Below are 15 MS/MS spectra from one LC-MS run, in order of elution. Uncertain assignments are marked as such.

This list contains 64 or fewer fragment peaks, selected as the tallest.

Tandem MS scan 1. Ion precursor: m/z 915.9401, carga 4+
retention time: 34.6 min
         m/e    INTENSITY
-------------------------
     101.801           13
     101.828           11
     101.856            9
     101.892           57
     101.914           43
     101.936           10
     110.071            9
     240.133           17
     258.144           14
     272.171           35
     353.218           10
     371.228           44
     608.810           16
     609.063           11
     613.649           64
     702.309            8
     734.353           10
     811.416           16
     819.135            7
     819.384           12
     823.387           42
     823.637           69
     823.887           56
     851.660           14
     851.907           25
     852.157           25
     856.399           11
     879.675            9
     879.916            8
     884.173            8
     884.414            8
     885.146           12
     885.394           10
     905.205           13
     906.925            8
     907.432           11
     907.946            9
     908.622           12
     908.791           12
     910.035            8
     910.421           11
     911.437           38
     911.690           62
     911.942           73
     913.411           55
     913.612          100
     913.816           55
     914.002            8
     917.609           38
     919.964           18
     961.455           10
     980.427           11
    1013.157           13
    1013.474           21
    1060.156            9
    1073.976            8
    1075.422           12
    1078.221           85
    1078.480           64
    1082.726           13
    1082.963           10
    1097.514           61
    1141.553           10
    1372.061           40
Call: EKLPGVGGGNN(+0.98)NKEHAHTTTAPTTATNHPADQHEK - 10%; or EKLPGVGGGNNN(+0.98)KEHAHTTTAPTTATNHPADQHEK - 10%; or EKLPGVGGGN(+0.98)NNKEHAHTTTAPTTATNHPADQHEK - 10%; or EKLPGVGGGNNNKEHAHTTTAPTTATN(+0.98)HPADQHEK - 10%
Labelled peaks, assuming the first: 961.455 = y8; 910.421 = y17^2+; 1097.514 = y32^3+; 823.387 = y32^4+; 851.660 = y33^4+; 258.144 = b2; 371.228 = b3; 240.133 = b2-H2O; 353.218 = b3-H2O; 1013.474 = b20-H2O^2+; 911.437 = p-H2O^4+; 911.690 = p-NH3^4+; 110.071 = H immonium; 823.637 = y32^4+ isotope; 823.887 = y32^4+ 2nd isotope; 851.907 = y33^4+ isotope; 852.157 = y33^4+ 2nd isotope; 911.942 = p-NH3^4+ isotope

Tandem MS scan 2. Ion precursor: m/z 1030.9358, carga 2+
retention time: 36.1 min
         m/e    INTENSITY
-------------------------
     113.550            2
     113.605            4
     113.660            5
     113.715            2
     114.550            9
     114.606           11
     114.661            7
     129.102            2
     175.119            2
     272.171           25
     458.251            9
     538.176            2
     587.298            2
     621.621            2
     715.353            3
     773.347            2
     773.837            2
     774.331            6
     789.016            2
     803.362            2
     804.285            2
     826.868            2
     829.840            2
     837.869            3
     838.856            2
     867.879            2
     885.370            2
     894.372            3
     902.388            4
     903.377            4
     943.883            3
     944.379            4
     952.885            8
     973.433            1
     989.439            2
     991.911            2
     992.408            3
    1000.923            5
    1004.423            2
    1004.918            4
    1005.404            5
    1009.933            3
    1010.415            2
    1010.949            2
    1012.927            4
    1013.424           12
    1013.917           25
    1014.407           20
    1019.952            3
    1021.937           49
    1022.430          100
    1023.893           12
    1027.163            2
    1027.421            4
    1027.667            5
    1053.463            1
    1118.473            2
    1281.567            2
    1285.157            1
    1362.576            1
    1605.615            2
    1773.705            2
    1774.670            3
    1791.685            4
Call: QEEEHEQREEQEWPR, carrying a sodium ion in place of a proton (+21.982 Da) at an undetermined site - 75%
Labelled peaks: 175.119 = y1; 272.171 = y2; 458.251 = y3; 587.298 = y4; 715.353 = y5; 973.433 = y7; 826.868 = y12^2+; 538.176 = b4; 804.285 = b6; 943.883 = b14^2+; 1021.937 = p-H2O^2+; 1022.430 = p-NH3^2+; 944.379 = b14^2+ isotope

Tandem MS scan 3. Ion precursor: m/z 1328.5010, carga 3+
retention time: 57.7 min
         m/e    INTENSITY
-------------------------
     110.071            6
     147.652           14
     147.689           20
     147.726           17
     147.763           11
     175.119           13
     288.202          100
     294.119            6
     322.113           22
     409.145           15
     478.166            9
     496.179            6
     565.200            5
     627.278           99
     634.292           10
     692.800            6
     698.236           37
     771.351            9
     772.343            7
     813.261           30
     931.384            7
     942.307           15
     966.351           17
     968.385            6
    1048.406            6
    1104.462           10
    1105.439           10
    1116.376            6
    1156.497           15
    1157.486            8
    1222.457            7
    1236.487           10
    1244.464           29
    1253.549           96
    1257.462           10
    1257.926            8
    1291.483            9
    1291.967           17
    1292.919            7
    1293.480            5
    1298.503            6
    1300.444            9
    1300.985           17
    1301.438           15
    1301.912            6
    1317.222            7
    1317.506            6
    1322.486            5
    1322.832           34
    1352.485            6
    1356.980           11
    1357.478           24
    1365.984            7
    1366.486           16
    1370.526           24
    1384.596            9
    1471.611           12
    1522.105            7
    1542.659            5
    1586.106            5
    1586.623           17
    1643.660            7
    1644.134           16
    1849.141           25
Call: S(-18.01)DHSSSDDESSKPC(+57.02)C(+57.02)DLC(+57.02)MC(+57.02)TASMPPQC(+57.02)HC(+57.02)ADIR - 50%; or SD(-18.01)HSSSDDESSKPC(+57.02)C(+57.02)DLC(+57.02)MC(+57.02)TASMPPQC(+57.02)HC(+57.02)ADIR - 25%; or SDHS(-18.01)SSDDESSKPC(+57.02)C(+57.02)DLC(+57.02)MC(+57.02)TASMPPQC(+57.02)HC(+57.02)ADIR - 10%
Labelled peaks, assuming the first: 175.119 = y1; 288.202 = y2; 634.292 = y5; 771.351 = y6; 931.384 = y7; 1156.497 = y9; 1253.549 = y10; 627.278 = y10^2+; 1384.596 = y11; 692.800 = y11^2+; 1471.611 = y12; 1542.659 = y13; 1104.462 = y18^2+; 1370.526 = y22^2+; 1586.106 = y26^2+; 322.113 = b3; 409.145 = b4; 496.179 = b5; 698.236 = b7; 813.261 = b8; 942.307 = b9; 1116.376 = b11; 1244.464 = b12; 1300.444 = b23^2+; 1365.984 = b24^2+; 478.166 = b5-H2O; 565.200 = b6-H2O; 1356.980 = b24-H2O^2+; 1357.478 = b24-NH3^2+; 294.119 = a3; 1322.486 = p-H2O^3+; 1322.832 = p-NH3^3+; 110.071 = H immonium; 1366.486 = b24^2+ isotope

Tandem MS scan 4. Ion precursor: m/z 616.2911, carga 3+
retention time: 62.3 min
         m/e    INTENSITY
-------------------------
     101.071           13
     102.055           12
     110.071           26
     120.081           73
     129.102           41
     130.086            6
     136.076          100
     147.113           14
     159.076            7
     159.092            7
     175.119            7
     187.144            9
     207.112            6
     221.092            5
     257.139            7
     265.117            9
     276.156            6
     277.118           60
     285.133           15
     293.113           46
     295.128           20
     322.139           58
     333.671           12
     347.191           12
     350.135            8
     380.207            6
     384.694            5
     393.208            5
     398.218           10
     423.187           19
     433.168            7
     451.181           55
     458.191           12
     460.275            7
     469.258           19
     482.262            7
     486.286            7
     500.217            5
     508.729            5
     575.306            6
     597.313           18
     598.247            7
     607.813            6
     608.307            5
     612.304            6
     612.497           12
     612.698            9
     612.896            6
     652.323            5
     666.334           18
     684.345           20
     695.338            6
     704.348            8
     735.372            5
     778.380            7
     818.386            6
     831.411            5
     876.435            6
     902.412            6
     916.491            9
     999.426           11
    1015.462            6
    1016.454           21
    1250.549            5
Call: HFLAQSFN(-17.03)TNEDIAEK - 60%; or HFLAQSFNTN(-17.03)EDIAEK - 10%
Labelled peaks, assuming the first: 147.113 = y1; 276.156 = y2; 347.191 = y3; 460.275 = y4; 575.306 = y5; 704.348 = y6; 818.386 = y7; 1016.454 = y9; 508.729 = y9^2+; 1250.549 = y11; 285.133 = b2; 398.218 = b3; 469.258 = b4; 597.313 = b5; 684.345 = b6; 831.411 = b7; 129.102 = y1-H2O; 130.086 = y1-NH3; 902.412 = y8-NH3; 999.426 = y9-NH3; 500.217 = y9-NH3^2+; 380.207 = b3-H2O; 666.334 = b6-H2O; 333.671 = b6-H2O^2+; 257.139 = a2; 433.168 = int SFN(-17.03)T; 101.071 = Q immonium; 102.055 = E immonium; 110.071 = H immonium; 120.081 = F immonium

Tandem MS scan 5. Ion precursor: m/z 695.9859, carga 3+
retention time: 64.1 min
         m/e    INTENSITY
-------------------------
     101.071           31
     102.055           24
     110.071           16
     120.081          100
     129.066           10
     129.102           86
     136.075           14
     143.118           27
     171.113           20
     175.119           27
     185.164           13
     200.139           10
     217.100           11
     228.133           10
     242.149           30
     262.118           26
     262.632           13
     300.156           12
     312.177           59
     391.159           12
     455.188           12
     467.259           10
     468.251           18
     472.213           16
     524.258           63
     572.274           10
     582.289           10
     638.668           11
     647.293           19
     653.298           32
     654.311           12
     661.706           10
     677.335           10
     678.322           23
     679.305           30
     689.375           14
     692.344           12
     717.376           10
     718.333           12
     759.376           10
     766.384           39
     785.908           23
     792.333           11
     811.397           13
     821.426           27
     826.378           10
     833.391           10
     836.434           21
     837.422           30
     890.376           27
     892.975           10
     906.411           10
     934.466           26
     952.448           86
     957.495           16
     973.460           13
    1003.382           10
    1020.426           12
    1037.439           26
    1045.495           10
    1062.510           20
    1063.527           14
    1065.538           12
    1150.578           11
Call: FNEC(+57.02)QLNNLN(+0.98)ALEPDHR as its M+1 isotope - 90%
Formula: C87H133N27O31S; Matched intensity: 48%; Order not shown by the fragments: F1-N2, C4-L6, P14-D15
Labelled peaks: 175.119 = y1; 312.177 = y2; 524.258 = y4; 262.632 = y4^2+; 653.298 = y5; 766.384 = y6; 837.422 = y7; 952.448 = y8; 1065.538 = y9; 262.118 = b2; 391.159 = b3; 792.333 = b6; 1020.426 = b8; 759.376 = y13-NH3^2+; 200.139 = int LN-CO; 228.133 = int LN; 242.149 = int QL; 300.156 = int LN(+0.98)A; 101.071 = Q immonium; 102.055 = E immonium; 110.071 = H immonium; 120.081 = F immonium

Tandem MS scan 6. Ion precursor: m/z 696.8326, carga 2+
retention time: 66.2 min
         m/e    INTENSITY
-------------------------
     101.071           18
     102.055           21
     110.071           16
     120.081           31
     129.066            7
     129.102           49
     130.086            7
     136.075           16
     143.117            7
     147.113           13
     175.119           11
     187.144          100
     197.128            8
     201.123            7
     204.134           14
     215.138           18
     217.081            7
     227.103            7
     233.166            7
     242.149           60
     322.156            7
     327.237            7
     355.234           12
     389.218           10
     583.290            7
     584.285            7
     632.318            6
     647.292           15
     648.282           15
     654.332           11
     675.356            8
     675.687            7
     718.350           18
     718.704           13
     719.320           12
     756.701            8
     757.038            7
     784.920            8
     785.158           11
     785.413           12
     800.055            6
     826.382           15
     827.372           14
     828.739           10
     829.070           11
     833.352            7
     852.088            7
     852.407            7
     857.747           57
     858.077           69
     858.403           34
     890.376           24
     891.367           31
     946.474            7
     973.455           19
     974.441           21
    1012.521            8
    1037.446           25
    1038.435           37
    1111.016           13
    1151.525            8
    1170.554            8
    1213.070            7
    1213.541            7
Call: GAIIFGDAPN(+0.98)NM(+15.99)R - 50%; or GAIIFGDAPNN(+0.98)M(+15.99)R - 45%
Labelled peaks, assuming the first: 175.119 = y1; 322.156 = y2; 648.282 = y5; 719.320 = y6; 891.367 = y8; 1038.435 = y9; 1151.525 = y10; 129.066 = b2; 242.149 = b3; 355.234 = b4; 584.285 = y5-CH4SO; 827.372 = y8-CH4SO; 974.441 = y9-CH4SO; 101.071 = a2; 120.081 = F immonium

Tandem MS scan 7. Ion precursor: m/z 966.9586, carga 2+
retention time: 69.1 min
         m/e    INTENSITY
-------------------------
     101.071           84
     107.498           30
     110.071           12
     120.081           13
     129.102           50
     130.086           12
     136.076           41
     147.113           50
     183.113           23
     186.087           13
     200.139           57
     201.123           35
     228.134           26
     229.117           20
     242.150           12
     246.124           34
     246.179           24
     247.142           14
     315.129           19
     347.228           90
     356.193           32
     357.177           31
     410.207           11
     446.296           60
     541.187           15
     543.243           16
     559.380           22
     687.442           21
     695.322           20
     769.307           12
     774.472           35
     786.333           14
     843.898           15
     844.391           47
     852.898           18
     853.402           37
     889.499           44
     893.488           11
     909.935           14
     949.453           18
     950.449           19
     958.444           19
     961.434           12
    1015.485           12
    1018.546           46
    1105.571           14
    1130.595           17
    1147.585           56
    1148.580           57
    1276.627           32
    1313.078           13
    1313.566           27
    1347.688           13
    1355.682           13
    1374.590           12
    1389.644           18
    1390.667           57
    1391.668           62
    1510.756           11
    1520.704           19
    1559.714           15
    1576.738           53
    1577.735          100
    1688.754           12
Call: N(+0.98)LQGENEEEDSGAIVTVK - 80%; or NLQ(+0.98)GENEEEDSGAIVTVK - 10%; or NLQGEN(+0.98)EEEDSGAIVTVK - 5%
Labelled peaks, assuming the first: 147.113 = y1; 246.179 = y2; 347.228 = y3; 446.296 = y4; 559.380 = y5; 687.442 = y7; 774.472 = y8; 889.499 = y9; 1018.546 = y10; 1147.585 = y11; 1276.627 = y12; 1390.667 = y13; 1576.738 = y15; 852.898 = y16^2+; 229.117 = b2; 357.177 = b3; 543.243 = b5; 786.333 = b7; 129.102 = y1-H2O; 130.086 = y1-NH3; 1559.714 = y15-NH3; 843.898 = y16-H2O^2+; 844.391 = y16-NH3^2+; 769.307 = b7-NH3; 201.123 = a2; 958.444 = p-NH3^2+; 186.087 = int QG; 242.150 = int LQ; 315.129 = int QGE; 101.071 = Q immonium; 853.402 = y16^2+ isotope; 1148.580 = y11 isotope; 1391.668 = y13 isotope; 1577.735 = y15 isotope

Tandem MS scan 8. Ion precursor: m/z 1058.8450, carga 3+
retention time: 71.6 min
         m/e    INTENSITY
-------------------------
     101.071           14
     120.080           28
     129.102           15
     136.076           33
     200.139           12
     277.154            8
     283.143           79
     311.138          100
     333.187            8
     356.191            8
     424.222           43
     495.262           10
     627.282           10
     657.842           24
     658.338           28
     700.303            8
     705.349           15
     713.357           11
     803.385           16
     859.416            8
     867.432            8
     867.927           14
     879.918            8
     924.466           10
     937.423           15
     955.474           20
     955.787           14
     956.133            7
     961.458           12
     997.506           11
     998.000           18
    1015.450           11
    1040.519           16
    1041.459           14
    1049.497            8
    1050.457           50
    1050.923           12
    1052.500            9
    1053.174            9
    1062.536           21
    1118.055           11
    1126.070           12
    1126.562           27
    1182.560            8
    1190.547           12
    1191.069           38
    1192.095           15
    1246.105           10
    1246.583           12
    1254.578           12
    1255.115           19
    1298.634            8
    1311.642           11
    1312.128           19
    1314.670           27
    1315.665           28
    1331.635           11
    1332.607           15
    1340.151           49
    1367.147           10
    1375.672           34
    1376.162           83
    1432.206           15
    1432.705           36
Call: FYLAGNQEQEFLQYQPQ(+0.98)KQQGGTQSQK - 40%; or FYLAGNQEQEFLQYQ(+0.98)PQKQQGGTQSQK - 15%; or FYLAGNQEQEFLQ(+0.98)YQPQKQQGGTQSQK - 15%; or FYLAGNQEQEFLQYQPQKQQ(+0.98)GGTQSQK - 10%
Labelled peaks, assuming the first: 705.349 = y7; 961.458 = y9; 1315.665 = y12; 658.338 = y12^2+; 867.927 = y15^2+; 924.466 = y16^2+; 998.000 = y17^2+; 1062.536 = y18^2+; 1126.562 = y19^2+; 1191.069 = y20^2+; 1255.115 = y21^2+; 1312.128 = y22^2+; 1376.162 = y24^2+; 1432.705 = y25^2+; 955.474 = y25^3+; 311.138 = b2; 424.222 = b3; 495.262 = b4; 129.102 = y1-H2O; 1298.634 = y12-NH3; 713.357 = y13-H2O^2+; 859.416 = y15-NH3^2+; 1118.055 = y19-NH3^2+; 1182.560 = y20-NH3^2+; 1246.105 = y21-H2O^2+; 1246.583 = y21-NH3^2+; 1331.635 = y23-H2O^2+; 1367.147 = y24-H2O^2+; 283.143 = a2; 1053.174 = p-NH3^3+; 277.154 = int YL; 356.191 = int LAGN; 101.071 = Q immonium; 120.080 = F immonium; 136.076 = Y immonium

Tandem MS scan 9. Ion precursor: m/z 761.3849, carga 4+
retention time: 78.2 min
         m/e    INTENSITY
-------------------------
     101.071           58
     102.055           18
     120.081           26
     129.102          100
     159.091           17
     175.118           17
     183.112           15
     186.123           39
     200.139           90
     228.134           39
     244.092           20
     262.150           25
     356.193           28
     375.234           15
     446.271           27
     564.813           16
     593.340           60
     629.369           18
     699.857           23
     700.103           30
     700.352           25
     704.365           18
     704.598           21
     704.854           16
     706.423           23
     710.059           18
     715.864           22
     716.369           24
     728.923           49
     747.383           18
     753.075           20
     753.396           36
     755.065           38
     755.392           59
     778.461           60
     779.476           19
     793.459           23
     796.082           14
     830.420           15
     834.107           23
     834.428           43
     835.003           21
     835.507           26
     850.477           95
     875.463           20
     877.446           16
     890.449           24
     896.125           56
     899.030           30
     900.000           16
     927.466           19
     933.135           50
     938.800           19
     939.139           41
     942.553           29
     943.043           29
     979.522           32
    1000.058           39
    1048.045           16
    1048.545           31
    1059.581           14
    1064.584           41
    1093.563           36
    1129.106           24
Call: NLQGEN(+0.98)EEEDSGAIVTVKGGLRVTAPAMR - 65%; or NLQGENEEEDSGAIVTVKGGLRVTAPAMR as its M+1 isotope - 25%
Labelled peaks, assuming the first: 175.118 = y1; 564.813 = y11^2+; 728.923 = y14^2+; 778.461 = y15^2+; 835.003 = y16^2+; 899.030 = y18^2+; 942.553 = y19^2+; 1000.058 = y20^2+; 1064.584 = y21^2+; 710.059 = y21^3+; 1129.106 = y22^2+; 753.075 = y22^3+; 796.082 = y23^3+; 834.428 = y24^3+; 877.446 = y25^3+; 939.139 = y27^3+; 228.134 = b2; 356.193 = b3; 200.139 = a2; 101.071 = Q immonium; 102.055 = E immonium; 835.507 = y16^2+ isotope

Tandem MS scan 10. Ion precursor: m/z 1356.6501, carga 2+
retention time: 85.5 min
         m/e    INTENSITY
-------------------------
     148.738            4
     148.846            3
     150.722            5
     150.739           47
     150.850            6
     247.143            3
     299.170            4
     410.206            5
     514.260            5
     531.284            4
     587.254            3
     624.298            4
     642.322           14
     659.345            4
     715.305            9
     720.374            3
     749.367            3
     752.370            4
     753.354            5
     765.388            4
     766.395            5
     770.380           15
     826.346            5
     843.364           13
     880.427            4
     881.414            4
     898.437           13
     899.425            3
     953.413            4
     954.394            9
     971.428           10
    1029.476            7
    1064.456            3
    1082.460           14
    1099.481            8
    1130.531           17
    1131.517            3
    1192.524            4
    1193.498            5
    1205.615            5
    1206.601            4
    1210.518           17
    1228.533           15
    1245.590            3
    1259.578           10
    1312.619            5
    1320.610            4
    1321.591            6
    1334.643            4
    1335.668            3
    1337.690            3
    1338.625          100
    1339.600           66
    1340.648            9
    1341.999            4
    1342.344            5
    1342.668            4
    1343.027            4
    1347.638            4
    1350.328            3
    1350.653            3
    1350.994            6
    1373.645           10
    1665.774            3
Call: not identified

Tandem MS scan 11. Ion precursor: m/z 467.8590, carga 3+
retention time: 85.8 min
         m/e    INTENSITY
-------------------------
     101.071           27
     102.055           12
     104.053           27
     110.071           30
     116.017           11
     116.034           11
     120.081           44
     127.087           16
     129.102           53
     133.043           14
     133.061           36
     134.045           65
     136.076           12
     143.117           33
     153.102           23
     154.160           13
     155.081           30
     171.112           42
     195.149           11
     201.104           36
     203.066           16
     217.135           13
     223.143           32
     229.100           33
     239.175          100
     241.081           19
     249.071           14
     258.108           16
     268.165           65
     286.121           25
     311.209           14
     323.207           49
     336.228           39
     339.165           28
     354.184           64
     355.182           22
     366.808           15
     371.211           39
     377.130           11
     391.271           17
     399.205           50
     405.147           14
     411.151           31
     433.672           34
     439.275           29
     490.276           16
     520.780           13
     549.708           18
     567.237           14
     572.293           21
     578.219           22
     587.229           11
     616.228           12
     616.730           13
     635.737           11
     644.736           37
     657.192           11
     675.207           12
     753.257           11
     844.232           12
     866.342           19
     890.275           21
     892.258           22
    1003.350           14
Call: LGPMIGC(+57.02)DLSSDD with a sodium ion in place of a proton (+21.982 Da); the site is not settled - 90%
Labelled peaks: 134.045 = y1; 249.071 = y2; 890.275 = y8; 1003.350 = y9; 171.112 = b2; 268.165 = b3; 399.205 = b4; 866.342 = b8; 116.034 = y1-H2O; 153.102 = b2-H2O; 143.117 = a2; 371.211 = a4; 286.121 = int GPM; 104.053 = M immonium; 133.043 = C(cam) immonium

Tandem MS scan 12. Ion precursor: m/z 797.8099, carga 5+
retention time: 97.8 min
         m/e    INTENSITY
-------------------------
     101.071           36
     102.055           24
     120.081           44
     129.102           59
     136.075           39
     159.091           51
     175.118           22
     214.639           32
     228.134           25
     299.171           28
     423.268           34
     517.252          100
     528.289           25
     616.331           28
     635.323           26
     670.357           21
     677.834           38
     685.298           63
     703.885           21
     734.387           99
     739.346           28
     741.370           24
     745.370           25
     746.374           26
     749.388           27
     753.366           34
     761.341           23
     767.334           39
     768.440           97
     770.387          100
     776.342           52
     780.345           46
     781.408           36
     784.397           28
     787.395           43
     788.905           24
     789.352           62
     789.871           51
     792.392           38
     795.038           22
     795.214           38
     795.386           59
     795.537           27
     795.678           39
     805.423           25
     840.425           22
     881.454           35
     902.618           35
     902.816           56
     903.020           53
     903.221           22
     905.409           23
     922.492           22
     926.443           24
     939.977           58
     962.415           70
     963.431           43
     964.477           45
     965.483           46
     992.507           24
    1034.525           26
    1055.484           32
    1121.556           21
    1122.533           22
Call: GIRVN(+0.98)GVAPGPVWTPIQPASKPAEMIQNLGC(+57.02)EVPMNR - 40%; or GIR(+0.98)VNGVAPGPVWTPIQPASKPAEMIQNLGC(+57.02)EVPMNR - 15%
Labelled peaks, assuming the first: 175.118 = y1; 517.252 = y4; 616.331 = y5; 745.370 = y6; 905.409 = y7; 962.415 = y8; 1121.556 = y20^2+; 768.440 = b8; 101.071 = Q immonium; 102.055 = E immonium; 159.091 = W immonium

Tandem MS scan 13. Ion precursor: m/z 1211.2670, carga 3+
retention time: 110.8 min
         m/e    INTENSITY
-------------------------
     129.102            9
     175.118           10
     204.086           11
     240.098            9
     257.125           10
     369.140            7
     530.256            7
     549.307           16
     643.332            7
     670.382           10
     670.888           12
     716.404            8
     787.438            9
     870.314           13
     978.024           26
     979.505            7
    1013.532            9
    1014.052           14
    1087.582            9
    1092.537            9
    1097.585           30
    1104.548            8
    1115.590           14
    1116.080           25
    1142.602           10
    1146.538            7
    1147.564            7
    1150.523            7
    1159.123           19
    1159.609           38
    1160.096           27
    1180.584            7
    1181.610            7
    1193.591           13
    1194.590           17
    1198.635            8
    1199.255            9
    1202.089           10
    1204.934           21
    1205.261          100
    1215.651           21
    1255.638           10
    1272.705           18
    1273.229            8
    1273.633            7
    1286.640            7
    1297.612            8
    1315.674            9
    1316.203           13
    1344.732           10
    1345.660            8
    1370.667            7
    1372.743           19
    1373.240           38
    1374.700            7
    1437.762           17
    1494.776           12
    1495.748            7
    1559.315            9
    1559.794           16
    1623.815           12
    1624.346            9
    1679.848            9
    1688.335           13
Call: QQEEENEGGSILSGFAPEFLEHAFVVDRQ(+0.98)IVR - 75%
Labelled peaks: 175.118 = y1; 787.438 = y6; 670.888 = y11^2+; 1014.052 = y17^2+; 1087.582 = y18^2+; 1116.080 = y19^2+; 1159.609 = y20^2+; 1272.705 = y22^2+; 1316.203 = y23^2+; 1344.732 = y24^2+; 1373.240 = y25^2+; 1437.762 = y26^2+; 1494.776 = y27^2+; 1559.315 = y28^2+; 1623.815 = y29^2+; 1688.335 = y30^2+; 257.125 = b2; 1679.848 = y30-NH3^2+; 240.098 = b2-NH3; 369.140 = b3-NH3; 870.314 = b7-NH3; 1205.261 = p-H2O^3+

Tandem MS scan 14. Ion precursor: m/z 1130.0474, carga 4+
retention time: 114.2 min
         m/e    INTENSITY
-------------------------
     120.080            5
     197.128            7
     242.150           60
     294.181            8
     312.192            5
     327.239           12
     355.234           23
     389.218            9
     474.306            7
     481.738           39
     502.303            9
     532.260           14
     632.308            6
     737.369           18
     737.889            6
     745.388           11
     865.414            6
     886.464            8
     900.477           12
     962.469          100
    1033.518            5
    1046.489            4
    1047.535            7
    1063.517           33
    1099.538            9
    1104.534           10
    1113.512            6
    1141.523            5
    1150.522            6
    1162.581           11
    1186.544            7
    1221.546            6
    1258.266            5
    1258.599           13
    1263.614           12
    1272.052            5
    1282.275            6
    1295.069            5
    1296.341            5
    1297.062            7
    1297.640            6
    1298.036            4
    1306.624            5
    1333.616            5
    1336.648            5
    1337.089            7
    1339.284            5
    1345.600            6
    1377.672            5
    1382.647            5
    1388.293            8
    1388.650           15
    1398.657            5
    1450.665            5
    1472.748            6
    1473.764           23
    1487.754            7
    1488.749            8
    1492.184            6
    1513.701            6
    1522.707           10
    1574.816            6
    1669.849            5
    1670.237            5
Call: GALIFGDAPNN(+0.98)MQQFHNQDIFHDLAFTPLTVTPQGEYNVR - 20%; or GALIFGDAPN(+0.98)NMQQFHNQDIFHDLAFTPLTVTPQGEYNVR - 20%; or GALIFGDAPNNMQQFHN(+0.98)QDIFHDLAFTPLTVTPQGEYNVR - 20%; or GALIFGDAPNNMQ(+0.98)QFHNQDIFHDLAFTPLTVTPQGEYNVR - 5%
Labelled peaks, assuming the first: 737.369 = y6; 865.414 = y7; 962.469 = y8; 481.738 = y8^2+; 1063.517 = y9; 532.260 = y9^2+; 1162.581 = y10; 1263.614 = y11; 1473.764 = y13; 1574.816 = y14; 1258.266 = y32^3+; 1339.284 = y35^3+; 1388.293 = y36^3+; 242.150 = b3; 355.234 = b4; 502.303 = b5; 745.388 = b8; 1398.657 = b25^2+; 1522.707 = b27^2+; 1046.489 = y9-NH3; 1513.701 = b27-H2O^2+; 327.239 = a4; 474.306 = a5; 294.181 = int TPL-H2O; 312.192 = int TPL; 120.080 = F immonium; 1258.599 = y32^3+ isotope

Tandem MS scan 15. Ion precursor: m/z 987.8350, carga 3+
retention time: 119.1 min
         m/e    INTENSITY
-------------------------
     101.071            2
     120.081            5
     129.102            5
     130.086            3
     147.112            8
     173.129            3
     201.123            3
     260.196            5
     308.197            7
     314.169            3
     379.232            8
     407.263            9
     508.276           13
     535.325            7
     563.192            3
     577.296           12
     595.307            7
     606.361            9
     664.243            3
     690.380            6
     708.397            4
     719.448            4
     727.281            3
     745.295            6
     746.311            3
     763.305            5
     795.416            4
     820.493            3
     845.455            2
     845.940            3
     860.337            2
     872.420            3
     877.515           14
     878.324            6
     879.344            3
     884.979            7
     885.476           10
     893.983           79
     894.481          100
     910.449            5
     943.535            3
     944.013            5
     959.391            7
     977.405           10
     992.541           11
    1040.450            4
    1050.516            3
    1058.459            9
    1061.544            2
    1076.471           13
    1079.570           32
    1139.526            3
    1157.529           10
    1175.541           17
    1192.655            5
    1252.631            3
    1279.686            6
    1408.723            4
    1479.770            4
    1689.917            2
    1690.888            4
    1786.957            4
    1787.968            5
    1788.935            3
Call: SSESGDTVDVVVPPLAESISDGTLAQFLK - 99%
Formula: C129H209N31O48; Matched intensity: 85%; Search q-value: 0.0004; Order not shown by the fragments: S1-D6, D9-V10, P14-L15
Labelled peaks: 147.112 = y1; 260.196 = y2; 407.263 = y3; 535.325 = y4; 606.361 = y5; 719.448 = y6; 820.493 = y7; 877.515 = y8; 992.541 = y9; 1079.570 = y10; 1192.655 = y11; 1279.686 = y12; 1408.723 = y13; 1479.770 = y14; 1689.917 = y16; 845.455 = y16^2+; 1786.957 = y17; 893.983 = y17^2+; 563.192 = b6; 664.243 = b7; 763.305 = b8; 977.405 = b10; 1076.471 = b11; 1175.541 = b12; 129.102 = y1-H2O; 130.086 = y1-NH3; 884.979 = y17-H2O^2+; 885.476 = y17-NH3^2+; 745.295 = b8-H2O; 860.337 = b9-H2O; 959.391 = b10-H2O; 1058.459 = b11-H2O; 1157.529 = b12-H2O; 173.129 = int TV-CO; 201.123 = int TV; 308.197 = int PPL; 314.169 = int VDV; 379.232 = int PPLA; 508.276 = int PPLAE; 595.307 = int PPLAES; 101.071 = Q immonium; 120.081 = F immonium; 894.481 = y17^2+ isotope; 1787.968 = y17 isotope

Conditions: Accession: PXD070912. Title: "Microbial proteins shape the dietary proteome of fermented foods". Conditions of this sample: material: tempeh; extract: SDS lysate, S-Trap tryptic peptides. Proteins were proteolysed with trypsin. Fragmentation was carried out by HCD, with Orbitrap Exploris 480 as the instrument.